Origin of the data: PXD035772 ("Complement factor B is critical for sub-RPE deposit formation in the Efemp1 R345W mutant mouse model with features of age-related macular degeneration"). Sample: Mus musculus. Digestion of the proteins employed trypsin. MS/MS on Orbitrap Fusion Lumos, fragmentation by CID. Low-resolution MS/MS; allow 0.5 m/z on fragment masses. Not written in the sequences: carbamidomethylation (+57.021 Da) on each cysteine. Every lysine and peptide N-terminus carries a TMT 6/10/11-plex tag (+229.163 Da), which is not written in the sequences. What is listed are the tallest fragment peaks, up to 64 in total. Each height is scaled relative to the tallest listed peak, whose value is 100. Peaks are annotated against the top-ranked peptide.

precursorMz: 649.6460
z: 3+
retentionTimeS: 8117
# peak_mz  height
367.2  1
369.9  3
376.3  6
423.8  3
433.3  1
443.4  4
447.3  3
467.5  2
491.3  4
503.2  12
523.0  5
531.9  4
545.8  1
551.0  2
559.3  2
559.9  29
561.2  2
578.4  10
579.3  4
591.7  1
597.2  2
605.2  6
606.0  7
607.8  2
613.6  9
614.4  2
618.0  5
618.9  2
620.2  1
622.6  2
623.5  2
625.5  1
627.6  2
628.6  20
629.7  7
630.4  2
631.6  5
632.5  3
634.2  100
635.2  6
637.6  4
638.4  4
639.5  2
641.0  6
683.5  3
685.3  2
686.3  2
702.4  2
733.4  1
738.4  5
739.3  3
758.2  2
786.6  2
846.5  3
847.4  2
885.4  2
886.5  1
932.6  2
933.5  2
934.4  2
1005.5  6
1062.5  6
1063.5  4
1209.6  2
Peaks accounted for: y3 = 578.4 | y1 = 376.3 | b7 = 1062.5 | y4 = 738.4 | b7 13C = 1063.5 | y2 = 491.3 | y3 13C = 579.3 | y5(2+) = 443.4 | b7(2+) = 531.9 | b5 = 846.5 | y4(2+) = 369.9 | y4 13C = 739.3 | b9(2+) = 685.3 | b8 = 1209.6 | b5 13C = 847.4
Putative peptide: EMQDLSEFCSDK
Est. probability: 99%
Elemental formula: C76[13C]8H133N17[15N]2O29S2 | Calculated mass: 1945.9167 Da | Matched intensity: 18% | Bond coverage: 6 of 11 | Source protein: PAT complex subunit CCDC47 (Ccdc47, Q9D024) | Position in protein: 275-286 | Protein's organism: Mus musculus